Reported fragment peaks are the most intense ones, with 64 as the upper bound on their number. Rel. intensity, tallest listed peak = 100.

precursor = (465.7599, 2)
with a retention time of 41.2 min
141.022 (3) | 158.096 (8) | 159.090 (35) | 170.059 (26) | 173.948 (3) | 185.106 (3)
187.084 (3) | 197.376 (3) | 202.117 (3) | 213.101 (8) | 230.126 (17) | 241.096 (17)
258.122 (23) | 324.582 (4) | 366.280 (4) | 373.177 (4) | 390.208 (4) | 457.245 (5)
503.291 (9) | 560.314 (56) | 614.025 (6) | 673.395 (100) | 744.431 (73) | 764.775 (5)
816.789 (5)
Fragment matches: y3 = 390.208; y4 = 503.291; y5 = 560.314; y6 = 673.395; y7 = 744.431; b2 = 258.122; y3-NH3 = 373.177; a2 = 230.126; precursor-NH3++ = 457.245; Imm-W = 159.090
ID: WALGLQSR 0.99
Mods: none; Monoisotopic mass: 929.5083 Da; Matched intensity: 77%; Backbone bonds with an ion: 5 of 7; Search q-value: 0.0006; Measured neutral mass: 929.505 Da; Order not shown by the fragments: Q6-R8

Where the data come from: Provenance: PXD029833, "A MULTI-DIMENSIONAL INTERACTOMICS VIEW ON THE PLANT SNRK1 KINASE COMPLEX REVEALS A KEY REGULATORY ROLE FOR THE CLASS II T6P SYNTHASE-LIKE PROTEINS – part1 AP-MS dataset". Organism of origin: Arabidopsis thaliana. Proteins were proteolysed with trypsin.